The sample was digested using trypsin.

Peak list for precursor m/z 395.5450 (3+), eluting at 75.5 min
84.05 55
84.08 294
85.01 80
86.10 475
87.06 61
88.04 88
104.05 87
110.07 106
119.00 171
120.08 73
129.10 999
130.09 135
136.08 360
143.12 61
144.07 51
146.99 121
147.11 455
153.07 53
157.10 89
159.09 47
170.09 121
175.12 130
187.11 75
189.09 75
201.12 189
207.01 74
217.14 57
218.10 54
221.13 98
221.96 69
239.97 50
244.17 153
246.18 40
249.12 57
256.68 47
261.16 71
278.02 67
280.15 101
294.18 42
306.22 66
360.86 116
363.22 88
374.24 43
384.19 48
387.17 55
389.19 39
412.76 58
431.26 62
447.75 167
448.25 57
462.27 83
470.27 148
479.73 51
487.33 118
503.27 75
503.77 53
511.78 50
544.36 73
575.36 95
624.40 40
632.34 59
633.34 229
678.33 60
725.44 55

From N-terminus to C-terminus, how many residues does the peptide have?
10 amino acid residues.

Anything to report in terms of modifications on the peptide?
No.

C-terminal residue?
Arginine, R.

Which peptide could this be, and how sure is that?
NMDVTHAIKR
ID confidence: 99%

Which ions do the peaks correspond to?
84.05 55 ?
84.08 294 Imm-K-17
85.01 80 ?
86.10 475 Imm-L/I
87.06 61 a1
88.04 88 Imm-D
104.05 87 Imm-M
110.07 106 Imm-H
119.00 171 ?
120.08 73 ?
129.10 999 ?
130.09 135 ?
136.08 360 ?
143.12 61 ?
144.07 51 ?
146.99 121 ?
147.11 455 ?
153.07 53 ?
157.10 89 ?
159.09 47 ?
170.09 121 ?
175.12 130 y1
187.11 75 ?
189.09 75 ?
201.12 189 ?
207.01 74 ?
217.14 57 ?
218.10 54 a2
221.13 98 ?
221.96 69 ?
239.97 50 ?
244.17 153 ?
246.18 40 ?
249.12 57 ?
256.68 47 ?
261.16 71 ?
278.02 67 ?
280.15 101 ?
294.18 42 ?
306.22 66 ?
360.86 116 ?
363.22 88 y6(2+)
374.24 43 ?
384.19 48 ?
387.17 55 ?
389.19 39 ?
412.76 58 y7(2+)
431.26 62 ?
447.75 167 ?
448.25 57 ?
462.27 83 ?
470.27 148 y8(2+)
479.73 51 ?
487.33 118 y4
503.27 75 ?
503.77 53 ?
511.78 50 ?
544.36 73 ?
575.36 95 ?
624.40 40 y5
632.34 59 ?
633.34 229 ?
678.33 60 ?
725.44 55 y6

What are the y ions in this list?
y1, y4, y5, y6, y7 and y8.

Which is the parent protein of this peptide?
Leukocidin-S subunit (lukS, P31716), residues 264 to 273; the same sequence is also encoded elsewhere (other genes: 11).